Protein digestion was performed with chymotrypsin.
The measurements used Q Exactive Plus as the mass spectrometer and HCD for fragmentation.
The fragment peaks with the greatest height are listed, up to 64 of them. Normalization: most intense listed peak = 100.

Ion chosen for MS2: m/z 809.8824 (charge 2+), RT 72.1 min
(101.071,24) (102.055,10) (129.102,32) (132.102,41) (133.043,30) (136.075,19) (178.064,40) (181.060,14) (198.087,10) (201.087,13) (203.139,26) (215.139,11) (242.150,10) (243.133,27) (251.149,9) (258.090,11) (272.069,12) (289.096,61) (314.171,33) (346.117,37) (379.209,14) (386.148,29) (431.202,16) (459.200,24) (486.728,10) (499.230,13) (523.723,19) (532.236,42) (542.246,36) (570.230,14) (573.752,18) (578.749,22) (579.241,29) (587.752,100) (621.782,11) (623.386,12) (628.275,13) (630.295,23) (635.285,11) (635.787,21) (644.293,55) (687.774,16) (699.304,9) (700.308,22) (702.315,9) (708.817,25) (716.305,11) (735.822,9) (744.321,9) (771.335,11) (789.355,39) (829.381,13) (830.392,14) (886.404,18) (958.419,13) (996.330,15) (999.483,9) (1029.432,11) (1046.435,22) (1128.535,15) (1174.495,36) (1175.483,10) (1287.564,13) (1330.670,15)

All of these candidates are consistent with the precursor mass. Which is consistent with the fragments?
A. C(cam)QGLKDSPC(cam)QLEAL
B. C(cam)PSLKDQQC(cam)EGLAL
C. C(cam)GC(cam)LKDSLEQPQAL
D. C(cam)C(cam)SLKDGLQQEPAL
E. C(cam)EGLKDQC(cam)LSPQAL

A

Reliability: 0.99
Interpreted peaks:
  101.071 immonium Q
  102.055 immonium E
  132.102 y1
  133.043 a1
  201.087 int. EA
  203.139 y2
  215.139 int. LE-28
  242.150 int. QL
  243.133 int. LE
  258.090 int. PC(cam)
  272.069 b2-17
  289.096 b2
  314.171 y3-18
  346.117 b3
  386.148 int. PC(cam)Q
  431.202 a4
  459.200 b4
  499.230 int. PC(cam)QL
  523.723 b9^2+
  578.749 b10-18^2+
  579.241 b10-17^2+
  587.752 b10^2+
  628.275 int. PC(cam)QLE
  635.285 b11-18^2+
  635.787 b11-17^2+
  644.293 b11^2+
  700.308 b12-17^2+
  702.315 b6
  708.817 b12^2+
  735.822 b13-17^2+
  771.335 b7-18
  789.355 b7
  886.404 b8
  1046.435 b9
  1174.495 b10
  1287.564 b11
  1330.670 y12